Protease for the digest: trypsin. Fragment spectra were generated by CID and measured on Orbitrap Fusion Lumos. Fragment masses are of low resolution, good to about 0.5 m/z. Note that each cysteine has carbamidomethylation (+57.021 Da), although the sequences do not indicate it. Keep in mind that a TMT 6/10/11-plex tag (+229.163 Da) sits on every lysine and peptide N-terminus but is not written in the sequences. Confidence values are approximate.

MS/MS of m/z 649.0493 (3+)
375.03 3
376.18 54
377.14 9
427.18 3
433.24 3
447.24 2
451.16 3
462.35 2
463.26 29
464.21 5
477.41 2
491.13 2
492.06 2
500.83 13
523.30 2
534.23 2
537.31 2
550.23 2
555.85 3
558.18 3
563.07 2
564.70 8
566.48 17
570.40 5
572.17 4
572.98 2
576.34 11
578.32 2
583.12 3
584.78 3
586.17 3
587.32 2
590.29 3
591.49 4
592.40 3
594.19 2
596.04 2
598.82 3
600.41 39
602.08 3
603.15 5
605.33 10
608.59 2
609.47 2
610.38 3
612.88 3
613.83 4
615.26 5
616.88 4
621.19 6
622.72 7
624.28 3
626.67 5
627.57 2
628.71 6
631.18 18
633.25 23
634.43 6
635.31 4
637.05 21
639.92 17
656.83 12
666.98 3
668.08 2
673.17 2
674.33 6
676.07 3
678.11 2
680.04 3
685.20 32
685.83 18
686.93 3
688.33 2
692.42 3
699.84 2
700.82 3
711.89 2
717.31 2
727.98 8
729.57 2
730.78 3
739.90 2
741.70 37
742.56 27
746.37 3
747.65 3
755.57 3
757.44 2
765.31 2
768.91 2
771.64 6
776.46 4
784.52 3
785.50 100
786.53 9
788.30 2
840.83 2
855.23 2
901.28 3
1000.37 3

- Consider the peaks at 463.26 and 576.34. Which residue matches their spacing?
  The step is 113.08; leucine or isoleucine (L/I) has residue mass 113.08 and matches it.

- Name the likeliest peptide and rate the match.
  SGLGEDLVQALGLSK - confident, 99%

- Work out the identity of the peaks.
  376.18 -> y1 | 463.26 -> y2 | 576.34 -> y3 | 633.25 -> y4 | 746.37 -> y5 | 637.05 -> y10^2 | 788.30 -> b6 | 500.83 -> b8^2 | 600.41 -> b10^2 | 656.83 -> b11^2 | 685.20 -> b12^2 | 741.70 -> b13^2 | 785.50 -> b14^2 | 377.14 -> y1 iso1 | 464.21 -> y2 iso1 | 634.43 -> y4 iso1

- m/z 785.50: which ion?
  You are looking at b14^2 at m/z 785.50, which corresponds to the first 14 residues (SGLGEDLVQALGLS), charge 2+.

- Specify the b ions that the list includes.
  b6, b8, b10, b11, b12, b13 and b14.

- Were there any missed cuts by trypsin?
  Zero.

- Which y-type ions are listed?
  y1, y2, y3, y4, y5 and y10.